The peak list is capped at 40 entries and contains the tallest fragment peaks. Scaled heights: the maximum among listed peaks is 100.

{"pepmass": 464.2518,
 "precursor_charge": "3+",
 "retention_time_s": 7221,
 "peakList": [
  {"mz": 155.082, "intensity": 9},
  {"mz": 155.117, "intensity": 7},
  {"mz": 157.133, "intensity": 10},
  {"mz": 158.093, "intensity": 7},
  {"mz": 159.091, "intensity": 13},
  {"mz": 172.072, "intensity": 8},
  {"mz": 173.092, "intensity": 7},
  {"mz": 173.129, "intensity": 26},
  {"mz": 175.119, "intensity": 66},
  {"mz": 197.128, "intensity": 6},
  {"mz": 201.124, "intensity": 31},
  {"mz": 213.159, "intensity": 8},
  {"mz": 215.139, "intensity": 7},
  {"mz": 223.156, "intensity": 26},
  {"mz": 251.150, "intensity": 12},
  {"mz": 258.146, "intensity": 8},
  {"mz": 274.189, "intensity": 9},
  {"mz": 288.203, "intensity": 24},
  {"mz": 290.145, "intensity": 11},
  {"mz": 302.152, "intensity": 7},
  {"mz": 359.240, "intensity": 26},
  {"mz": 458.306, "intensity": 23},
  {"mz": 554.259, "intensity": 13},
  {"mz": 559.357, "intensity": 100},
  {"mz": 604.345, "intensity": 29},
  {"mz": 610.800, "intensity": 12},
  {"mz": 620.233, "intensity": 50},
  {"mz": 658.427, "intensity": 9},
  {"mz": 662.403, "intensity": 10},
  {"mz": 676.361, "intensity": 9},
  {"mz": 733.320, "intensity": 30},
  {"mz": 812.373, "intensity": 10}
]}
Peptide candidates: {"KSEC(cam)DIVTVAIR": "near certain"}
Modifications: carbamidomethylation on C4
Chemical formula: C58H103N17O20S
Precursor mass error: +3.6 ppm
Matched intensity: 66%
Bond coverage: 8 of 11
Protein: Thiazole synthase (thiG, A0T103)
Position in protein: 38-49
Measured neutral mass: 1389.734 Da
What each peak is:
158.093,y1-NH3
173.092,b3(2+)
173.129,internal VT-CO
175.119,y1
201.124,internal VT
213.159,internal IV
288.203,y2
359.240,y3
458.306,y4
559.357,y5
620.233,b5
658.427,y6
733.320,b6

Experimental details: Recorded for this sample: organism: Thalassiosira pseudonana; strain: CCMP1335; material: whole cells; treatment: cobalt added (no zinc); time: log phase; medium: EDTA-buffered trace metal seawater medium. Proteins were proteolysed with trypsin. MS instrument: Q Exactive.